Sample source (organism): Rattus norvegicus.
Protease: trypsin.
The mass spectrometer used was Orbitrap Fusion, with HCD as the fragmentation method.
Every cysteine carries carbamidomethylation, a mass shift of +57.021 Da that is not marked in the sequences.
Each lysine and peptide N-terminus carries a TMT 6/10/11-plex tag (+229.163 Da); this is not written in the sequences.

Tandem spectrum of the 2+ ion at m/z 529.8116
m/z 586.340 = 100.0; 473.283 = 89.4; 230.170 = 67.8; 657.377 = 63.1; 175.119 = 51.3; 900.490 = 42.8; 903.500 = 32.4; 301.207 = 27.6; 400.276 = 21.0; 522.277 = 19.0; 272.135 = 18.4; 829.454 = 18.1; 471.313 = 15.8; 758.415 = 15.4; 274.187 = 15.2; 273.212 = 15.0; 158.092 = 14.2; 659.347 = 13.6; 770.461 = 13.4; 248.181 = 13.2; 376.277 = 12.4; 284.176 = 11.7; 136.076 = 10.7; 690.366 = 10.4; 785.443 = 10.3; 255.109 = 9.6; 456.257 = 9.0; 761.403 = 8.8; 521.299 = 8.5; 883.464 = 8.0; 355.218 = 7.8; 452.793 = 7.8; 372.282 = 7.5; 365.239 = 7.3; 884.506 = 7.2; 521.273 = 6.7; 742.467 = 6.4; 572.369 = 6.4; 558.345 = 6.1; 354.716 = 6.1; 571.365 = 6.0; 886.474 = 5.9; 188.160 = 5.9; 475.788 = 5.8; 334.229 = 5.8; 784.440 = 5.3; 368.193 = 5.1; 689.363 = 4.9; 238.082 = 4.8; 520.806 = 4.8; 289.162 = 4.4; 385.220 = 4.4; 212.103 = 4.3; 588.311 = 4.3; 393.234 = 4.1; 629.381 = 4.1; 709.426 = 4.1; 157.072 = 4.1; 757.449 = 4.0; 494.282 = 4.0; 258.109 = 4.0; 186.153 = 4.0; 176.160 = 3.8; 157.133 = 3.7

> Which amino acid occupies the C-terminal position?
Arginine [R].

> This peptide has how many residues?
It has 8 residues.

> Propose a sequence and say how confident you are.
AVADALNR - confident

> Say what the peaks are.
175.119 (y1+); 289.162 (y2+); 473.283 (y4+); 588.311 (y5+); 659.347 (y6+); 758.415 (y7+); 301.207 (b1+); 400.276 (b2+); 471.313 (b3+); 586.340 (b4+); 657.377 (b5+); 770.461 (b6+); 884.506 (b7+); 158.092 (y1-NH3+); 272.135 (y2-NH3+); 385.220 (y3-NH3+); 456.257 (y4-NH3+); 273.212 (a1+); 372.282 (a2+); 558.345 (a4+); 629.381 (a5+); 742.467 (a6+); 520.806 (parent-H2O++); 521.299 (parent-NH3++); 258.109 (internal ADA); 230.170 (intact tag)

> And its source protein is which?
Microtubule-associated protein 6 (Map6, Q63560), residues 455 to 462.

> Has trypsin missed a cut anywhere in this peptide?
None were missed.

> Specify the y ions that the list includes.
y1, y2, y4, y5, y6 and y7.